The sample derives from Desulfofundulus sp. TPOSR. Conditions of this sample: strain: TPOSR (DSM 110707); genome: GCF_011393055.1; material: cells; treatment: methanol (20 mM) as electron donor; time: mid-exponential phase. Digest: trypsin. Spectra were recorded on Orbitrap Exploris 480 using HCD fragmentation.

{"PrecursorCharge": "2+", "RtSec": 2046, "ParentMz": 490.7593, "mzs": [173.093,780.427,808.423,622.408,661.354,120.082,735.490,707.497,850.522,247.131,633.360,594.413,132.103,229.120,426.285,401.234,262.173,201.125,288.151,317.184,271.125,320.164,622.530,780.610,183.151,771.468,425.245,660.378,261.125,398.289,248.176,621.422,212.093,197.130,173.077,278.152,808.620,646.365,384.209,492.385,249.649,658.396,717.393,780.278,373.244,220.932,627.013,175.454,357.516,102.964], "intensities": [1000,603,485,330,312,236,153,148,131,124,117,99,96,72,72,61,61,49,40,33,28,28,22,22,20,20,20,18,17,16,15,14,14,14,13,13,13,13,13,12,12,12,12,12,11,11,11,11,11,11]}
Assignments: 120.082 = imm F, 173.093 = y2, 249.649 = b4++, 261.125 = internal PY, 271.125 = b2-NH3, 288.151 = b2, 320.164 = y3, 373.244 = a3, 384.209 = b3-NH3, 401.234 = b3, 633.360 = a5, 661.354 = b5, 780.427 = a6, 808.423 = b6
Match: MRIPYFPG - near certain, 98%
Precursor mass error: +9.3 ppm
Share of listed intensity explained: 63%
From protein: Heterodisulfide reductase subunit B (SAMN02745219_03087, A0A1M6L8S5)
Position in protein: 1-8
Observed mass: 979.504 Da
Peptide ends: one end was not made by the enzyme
Order not shown by the fragments: M1-R2, P7-G8